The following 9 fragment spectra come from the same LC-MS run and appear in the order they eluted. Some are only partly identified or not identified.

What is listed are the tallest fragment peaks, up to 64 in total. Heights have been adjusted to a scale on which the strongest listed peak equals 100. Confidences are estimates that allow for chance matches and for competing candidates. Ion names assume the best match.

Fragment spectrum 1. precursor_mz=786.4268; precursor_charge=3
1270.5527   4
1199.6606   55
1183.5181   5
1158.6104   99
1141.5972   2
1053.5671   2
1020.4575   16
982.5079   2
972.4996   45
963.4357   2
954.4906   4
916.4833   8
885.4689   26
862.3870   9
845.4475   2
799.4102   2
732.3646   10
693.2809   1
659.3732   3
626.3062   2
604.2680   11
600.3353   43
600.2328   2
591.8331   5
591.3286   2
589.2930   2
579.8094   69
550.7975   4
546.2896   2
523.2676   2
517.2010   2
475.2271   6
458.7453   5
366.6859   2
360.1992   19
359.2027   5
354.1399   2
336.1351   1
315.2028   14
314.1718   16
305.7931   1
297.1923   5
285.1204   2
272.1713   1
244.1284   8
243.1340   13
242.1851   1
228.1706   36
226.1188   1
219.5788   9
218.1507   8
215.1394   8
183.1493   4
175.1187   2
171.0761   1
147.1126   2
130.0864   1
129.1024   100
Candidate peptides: unknown
Neutral mass: 2356.259 Da

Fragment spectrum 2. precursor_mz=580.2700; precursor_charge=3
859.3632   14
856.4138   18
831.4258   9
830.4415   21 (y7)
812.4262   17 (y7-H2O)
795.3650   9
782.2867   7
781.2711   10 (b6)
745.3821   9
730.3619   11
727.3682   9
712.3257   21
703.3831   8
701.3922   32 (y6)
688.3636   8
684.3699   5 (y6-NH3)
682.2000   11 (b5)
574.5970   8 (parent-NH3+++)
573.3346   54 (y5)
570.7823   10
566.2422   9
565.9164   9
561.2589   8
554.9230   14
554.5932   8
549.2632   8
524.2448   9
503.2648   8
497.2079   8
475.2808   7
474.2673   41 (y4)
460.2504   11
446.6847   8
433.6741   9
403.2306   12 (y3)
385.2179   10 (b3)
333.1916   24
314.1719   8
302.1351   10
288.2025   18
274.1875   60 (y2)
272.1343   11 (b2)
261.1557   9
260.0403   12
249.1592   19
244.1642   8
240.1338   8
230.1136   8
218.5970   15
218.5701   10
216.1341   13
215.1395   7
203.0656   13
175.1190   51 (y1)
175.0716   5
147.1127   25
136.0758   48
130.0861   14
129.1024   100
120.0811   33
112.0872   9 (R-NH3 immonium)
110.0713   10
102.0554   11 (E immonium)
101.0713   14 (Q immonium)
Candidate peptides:
1. DRLDEVKEQVAEVR with an iron(III) ion in place of three protons (+52.911 Da) (unlocalised) | 90%
Neutral mass: 1737.788 Da

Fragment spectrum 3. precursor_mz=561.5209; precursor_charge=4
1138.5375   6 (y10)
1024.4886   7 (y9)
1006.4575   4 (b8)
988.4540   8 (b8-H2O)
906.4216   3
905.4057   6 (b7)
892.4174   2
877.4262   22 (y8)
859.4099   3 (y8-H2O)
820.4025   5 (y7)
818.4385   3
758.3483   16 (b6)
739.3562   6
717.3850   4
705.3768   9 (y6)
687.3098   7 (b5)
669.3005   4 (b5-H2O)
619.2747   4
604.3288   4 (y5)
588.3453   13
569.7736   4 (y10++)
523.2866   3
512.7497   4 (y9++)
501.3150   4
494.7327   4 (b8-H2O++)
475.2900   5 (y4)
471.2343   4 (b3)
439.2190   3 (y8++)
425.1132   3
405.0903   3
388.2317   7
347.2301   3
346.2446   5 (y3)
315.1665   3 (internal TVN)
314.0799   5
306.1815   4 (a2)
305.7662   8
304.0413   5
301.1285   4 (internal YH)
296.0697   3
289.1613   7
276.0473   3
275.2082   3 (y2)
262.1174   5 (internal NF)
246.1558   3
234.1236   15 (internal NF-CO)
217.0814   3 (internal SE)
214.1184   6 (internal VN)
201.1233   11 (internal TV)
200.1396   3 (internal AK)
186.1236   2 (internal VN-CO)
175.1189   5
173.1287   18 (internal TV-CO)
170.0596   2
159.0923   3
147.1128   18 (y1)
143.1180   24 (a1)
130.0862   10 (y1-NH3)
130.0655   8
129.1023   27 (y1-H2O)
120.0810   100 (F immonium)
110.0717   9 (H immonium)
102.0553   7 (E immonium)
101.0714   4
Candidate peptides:
1. [Carbamidomethyl]-LYHSEAFTVNFGDTEEAKK | 50%
2. LYH[Carbamidomethyl]SEAFTVNFGDTEEAKK | 20%
3. other | 30%
The doubt is over which residue is modified.
Neutral mass: 2242.054 Da

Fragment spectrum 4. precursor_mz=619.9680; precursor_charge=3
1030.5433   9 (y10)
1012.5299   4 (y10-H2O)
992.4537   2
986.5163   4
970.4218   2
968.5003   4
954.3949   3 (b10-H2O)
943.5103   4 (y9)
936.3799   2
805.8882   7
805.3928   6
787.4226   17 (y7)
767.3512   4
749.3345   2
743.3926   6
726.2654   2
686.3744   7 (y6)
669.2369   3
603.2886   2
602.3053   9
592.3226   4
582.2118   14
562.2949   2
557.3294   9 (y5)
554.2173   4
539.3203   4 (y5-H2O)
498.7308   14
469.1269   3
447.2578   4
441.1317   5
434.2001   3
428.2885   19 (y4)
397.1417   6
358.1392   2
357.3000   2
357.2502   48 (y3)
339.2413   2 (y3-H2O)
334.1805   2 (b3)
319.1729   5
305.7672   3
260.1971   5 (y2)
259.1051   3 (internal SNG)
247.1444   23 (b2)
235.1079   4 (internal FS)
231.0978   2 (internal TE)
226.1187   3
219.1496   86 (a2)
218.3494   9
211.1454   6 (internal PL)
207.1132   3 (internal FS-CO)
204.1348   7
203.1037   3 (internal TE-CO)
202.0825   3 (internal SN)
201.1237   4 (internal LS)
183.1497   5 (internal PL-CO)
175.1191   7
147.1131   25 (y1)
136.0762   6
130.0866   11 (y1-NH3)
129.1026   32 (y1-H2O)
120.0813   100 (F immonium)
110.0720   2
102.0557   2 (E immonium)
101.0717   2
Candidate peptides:
1. VFSNGADLSGVTEEAPLK plus an aluminium ion in place of three protons (+23.958 Da), site not determined | 90%
Neutral mass: 1856.882 Da

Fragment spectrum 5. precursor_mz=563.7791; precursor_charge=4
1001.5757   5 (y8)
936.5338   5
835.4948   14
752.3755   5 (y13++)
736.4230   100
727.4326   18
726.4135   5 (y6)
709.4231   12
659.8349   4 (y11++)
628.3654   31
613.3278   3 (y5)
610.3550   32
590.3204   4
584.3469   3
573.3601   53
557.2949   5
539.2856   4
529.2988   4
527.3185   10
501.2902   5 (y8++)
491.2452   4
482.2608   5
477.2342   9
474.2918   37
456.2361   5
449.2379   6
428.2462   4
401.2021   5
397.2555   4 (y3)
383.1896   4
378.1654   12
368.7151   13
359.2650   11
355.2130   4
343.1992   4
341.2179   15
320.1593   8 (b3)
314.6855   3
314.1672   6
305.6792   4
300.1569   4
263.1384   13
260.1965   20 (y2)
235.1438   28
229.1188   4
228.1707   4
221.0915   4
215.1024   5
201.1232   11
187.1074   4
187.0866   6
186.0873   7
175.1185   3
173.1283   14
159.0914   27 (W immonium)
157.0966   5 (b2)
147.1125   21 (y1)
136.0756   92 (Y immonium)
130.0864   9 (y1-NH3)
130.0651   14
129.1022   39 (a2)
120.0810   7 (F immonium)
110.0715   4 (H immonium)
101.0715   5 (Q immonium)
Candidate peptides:
1. VGYVSGWGQSDN[Deamidated]FKLTDHLK | 95%
Elemental formula: C102H150N26O32; Intensity explained: 32%; Bonds covered: 10 of 19; Neutral mass: 2251.087 Da

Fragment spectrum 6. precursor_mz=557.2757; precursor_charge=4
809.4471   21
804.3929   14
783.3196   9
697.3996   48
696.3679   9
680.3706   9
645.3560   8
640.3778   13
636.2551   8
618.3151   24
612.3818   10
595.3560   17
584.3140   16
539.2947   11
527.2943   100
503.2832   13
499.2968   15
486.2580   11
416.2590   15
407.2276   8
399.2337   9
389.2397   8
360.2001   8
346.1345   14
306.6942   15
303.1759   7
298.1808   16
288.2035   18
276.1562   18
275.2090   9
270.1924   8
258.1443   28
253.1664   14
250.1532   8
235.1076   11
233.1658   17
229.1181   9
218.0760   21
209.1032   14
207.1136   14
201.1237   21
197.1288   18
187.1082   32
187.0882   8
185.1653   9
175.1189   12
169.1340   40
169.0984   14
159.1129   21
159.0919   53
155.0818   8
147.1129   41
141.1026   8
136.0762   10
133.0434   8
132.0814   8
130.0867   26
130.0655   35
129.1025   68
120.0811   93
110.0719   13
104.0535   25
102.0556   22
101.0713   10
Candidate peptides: no peptide assigned
Neutral mass: 2225.074 Da

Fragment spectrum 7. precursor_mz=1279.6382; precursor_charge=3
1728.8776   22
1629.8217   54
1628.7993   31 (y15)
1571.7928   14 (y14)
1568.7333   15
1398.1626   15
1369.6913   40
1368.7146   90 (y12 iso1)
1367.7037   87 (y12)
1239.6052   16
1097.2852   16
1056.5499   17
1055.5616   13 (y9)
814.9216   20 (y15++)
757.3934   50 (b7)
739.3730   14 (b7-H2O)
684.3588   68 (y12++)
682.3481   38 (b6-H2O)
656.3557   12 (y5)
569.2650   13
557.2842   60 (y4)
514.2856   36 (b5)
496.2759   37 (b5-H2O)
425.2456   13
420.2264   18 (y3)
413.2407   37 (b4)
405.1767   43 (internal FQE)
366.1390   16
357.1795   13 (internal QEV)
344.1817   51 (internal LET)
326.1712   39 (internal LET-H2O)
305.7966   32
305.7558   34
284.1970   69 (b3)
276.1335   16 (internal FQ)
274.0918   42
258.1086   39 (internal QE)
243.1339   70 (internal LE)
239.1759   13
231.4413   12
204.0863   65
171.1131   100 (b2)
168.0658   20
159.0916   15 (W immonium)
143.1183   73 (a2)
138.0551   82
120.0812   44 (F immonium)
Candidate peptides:
1. AVLETWGFNTNQEIFQEVVGGFPSQAQVTVHC[Carbamidomethyl]LK isolated at M+3 | 65%
2. AVLETWGFN[Deamidated]TNQEIFQEVVGGFPSQAQVTVHC[Carbamidomethyl]LK isolated at M+2 | 10%
3. AVLETWGFNTN[Deamidated]QEIFQEVVGGFPSQAQVTVHC[Carbamidomethyl]LK isolated at M+2 | 10%
4. other | 15%
Either deamidation, or the instrument picked a heavier isotope.
Neutral mass: 3835.893 Da (M+3 peak)

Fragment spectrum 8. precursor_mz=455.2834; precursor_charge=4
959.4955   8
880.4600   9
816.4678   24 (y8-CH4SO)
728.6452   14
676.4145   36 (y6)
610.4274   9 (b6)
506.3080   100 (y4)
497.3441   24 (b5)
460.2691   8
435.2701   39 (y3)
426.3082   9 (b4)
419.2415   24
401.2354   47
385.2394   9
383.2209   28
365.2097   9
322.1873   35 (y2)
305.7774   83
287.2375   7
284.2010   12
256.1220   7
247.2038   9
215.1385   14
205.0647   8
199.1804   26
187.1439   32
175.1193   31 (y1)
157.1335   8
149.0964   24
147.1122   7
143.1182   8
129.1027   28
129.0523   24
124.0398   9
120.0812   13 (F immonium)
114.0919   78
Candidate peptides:
1. AKLIALTLLGM[Oxidation]GLALFR isolated at M+1 | 99%
Elemental formula: C85H149N21O20S; Intensity explained: 37%; Bonds covered: 8 of 16; Neutral mass: 1817.104 Da (M+1 peak)

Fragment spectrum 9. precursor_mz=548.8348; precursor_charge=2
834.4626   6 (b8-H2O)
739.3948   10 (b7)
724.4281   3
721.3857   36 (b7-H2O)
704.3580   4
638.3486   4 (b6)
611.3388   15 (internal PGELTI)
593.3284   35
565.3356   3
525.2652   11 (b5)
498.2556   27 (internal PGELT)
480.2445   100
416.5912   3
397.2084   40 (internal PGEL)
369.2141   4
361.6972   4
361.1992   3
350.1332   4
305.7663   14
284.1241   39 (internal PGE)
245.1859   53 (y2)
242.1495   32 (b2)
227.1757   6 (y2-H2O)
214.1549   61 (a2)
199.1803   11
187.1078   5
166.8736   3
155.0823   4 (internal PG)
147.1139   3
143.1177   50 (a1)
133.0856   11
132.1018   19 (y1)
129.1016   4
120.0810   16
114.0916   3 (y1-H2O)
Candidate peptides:
1. [Carbamidomethyl]-LAPGELTIIL | 50%
2. other | 50%
Neutral mass: 1095.655 Da

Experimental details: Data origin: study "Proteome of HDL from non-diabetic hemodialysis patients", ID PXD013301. The sample originates from Homo sapiens. Sample details: material: HDL from plasma; clinical group: hemodialysis, non-diabetic. The protease here was trypsin. MS used: Q Exactive.